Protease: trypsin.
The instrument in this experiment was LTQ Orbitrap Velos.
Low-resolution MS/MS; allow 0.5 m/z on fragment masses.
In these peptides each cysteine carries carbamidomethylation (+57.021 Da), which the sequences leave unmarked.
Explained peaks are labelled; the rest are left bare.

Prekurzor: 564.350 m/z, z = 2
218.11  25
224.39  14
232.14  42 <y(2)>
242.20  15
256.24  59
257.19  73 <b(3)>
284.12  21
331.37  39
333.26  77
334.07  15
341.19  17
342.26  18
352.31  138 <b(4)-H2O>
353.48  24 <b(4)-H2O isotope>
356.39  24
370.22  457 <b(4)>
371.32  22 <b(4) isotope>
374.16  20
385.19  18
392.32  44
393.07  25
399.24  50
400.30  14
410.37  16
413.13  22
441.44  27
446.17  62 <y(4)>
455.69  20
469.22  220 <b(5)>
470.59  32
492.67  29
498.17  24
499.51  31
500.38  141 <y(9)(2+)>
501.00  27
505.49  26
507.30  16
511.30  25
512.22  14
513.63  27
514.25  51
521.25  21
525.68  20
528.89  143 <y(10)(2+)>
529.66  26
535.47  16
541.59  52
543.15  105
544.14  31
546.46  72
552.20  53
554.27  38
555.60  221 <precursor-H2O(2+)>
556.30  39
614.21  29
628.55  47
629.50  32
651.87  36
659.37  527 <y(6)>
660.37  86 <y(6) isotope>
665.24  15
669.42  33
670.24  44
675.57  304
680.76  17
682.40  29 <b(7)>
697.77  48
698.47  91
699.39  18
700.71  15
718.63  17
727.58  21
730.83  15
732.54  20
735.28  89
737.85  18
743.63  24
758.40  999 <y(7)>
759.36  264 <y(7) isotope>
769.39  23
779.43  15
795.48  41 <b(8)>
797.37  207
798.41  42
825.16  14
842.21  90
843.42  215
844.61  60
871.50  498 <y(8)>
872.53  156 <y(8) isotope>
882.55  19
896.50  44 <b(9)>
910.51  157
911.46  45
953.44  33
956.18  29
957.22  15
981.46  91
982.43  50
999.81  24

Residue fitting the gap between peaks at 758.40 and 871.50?
That is a gap of 113.10, so it matches leucine or isoleucine (L/I) (residue mass 113.08).

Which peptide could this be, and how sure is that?
AGKIVVNLTGR 0.99